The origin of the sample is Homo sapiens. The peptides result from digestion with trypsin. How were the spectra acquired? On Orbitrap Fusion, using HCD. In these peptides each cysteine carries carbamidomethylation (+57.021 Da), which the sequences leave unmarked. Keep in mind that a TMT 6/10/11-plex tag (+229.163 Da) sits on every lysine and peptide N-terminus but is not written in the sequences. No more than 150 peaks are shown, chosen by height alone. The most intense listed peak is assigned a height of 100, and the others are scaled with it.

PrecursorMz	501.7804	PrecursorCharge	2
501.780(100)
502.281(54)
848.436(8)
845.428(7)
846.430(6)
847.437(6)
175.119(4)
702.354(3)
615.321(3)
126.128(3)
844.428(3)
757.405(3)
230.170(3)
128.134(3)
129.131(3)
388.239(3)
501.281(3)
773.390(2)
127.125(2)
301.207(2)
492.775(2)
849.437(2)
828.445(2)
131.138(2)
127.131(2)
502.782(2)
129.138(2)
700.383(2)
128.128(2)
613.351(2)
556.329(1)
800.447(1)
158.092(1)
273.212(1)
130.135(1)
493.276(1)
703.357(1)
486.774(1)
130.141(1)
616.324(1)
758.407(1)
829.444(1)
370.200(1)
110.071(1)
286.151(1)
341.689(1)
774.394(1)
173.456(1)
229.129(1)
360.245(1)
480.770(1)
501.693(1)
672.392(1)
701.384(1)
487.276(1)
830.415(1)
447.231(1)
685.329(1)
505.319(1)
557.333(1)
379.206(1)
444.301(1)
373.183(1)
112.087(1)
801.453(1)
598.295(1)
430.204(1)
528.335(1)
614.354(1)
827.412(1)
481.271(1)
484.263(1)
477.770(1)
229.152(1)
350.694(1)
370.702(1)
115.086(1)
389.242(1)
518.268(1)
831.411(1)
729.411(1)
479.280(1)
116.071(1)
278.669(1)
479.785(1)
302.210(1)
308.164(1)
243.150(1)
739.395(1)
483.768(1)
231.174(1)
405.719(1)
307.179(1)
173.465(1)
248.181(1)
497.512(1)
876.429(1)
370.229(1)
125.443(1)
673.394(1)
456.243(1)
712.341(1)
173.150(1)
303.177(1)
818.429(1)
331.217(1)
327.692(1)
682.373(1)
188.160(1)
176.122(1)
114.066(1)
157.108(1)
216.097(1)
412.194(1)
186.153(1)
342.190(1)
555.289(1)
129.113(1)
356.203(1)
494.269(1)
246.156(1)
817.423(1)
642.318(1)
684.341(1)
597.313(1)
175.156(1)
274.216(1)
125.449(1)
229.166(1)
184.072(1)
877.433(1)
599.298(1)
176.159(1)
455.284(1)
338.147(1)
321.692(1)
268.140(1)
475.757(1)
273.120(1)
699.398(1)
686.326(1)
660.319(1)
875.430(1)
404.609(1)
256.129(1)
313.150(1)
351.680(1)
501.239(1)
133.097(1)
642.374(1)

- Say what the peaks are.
    501.780 precursor 2+
  502.281 precursor 2+ isotope
  175.119 y1
  702.354 y8
  615.321 y7
  126.128 tag reporter
  757.405 b7
  230.170 cleaved tag
  128.134 tag reporter
  129.131 tag reporter
  388.239 b2
  127.125 tag reporter
  301.207 b1
  492.775 precursor-H2O 2+
  828.445 b8
  131.138 tag reporter
  127.131 tag reporter
  502.782 precursor 2+ 2nd isotope
  129.138 tag reporter
  700.383 b6
  128.128 tag reporter
  613.351 b5
  556.329 b4
  800.447 a8
  158.092 y1-NH3
  273.212 a1
  130.135 tag reporter
  493.276 precursor-H2O 2+ isotope
  703.357 y8 isotope
  130.141 tag reporter
  616.324 y7 isotope
  758.407 b7 isotope
  829.444 b8 isotope
  286.151 y3-NH3
  229.129 y2-NH3
  360.245 a2
  672.392 a6
  701.384 b6 isotope
  447.231 y5
  685.329 y8-NH3
  557.333 b4 isotope
  373.183 y4-NH3
  112.087 imm. R-NH3
  801.453 a8 isotope
  598.295 y7-NH3
  430.204 y5-NH3
  528.335 a4
  614.354 b5 isotope
  389.242 b2 isotope
  518.268 y6
  729.411 a7
  302.210 b1 isotope
  308.164 y7 2+
  739.395 b7-H2O
  231.174 cleaved tag isotope
  370.229 b2-H2O
  673.394 a6 isotope
  303.177 y3
  682.373 b6-H2O
  176.122 y1 isotope
  157.108 y1-H2O
  216.097 int(AGS)
  129.113 imm. R
  246.156 y2
  684.341 y8-H2O
  597.313 y7-H2O
  274.216 a1 isotope
  599.298 y7-NH3 isotope
  273.120 int(AGSG)
  256.129 int(SPA)
  313.150 int(SPAG)
  351.680 y8 2+

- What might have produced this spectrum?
  ASPAGSGAR (secure)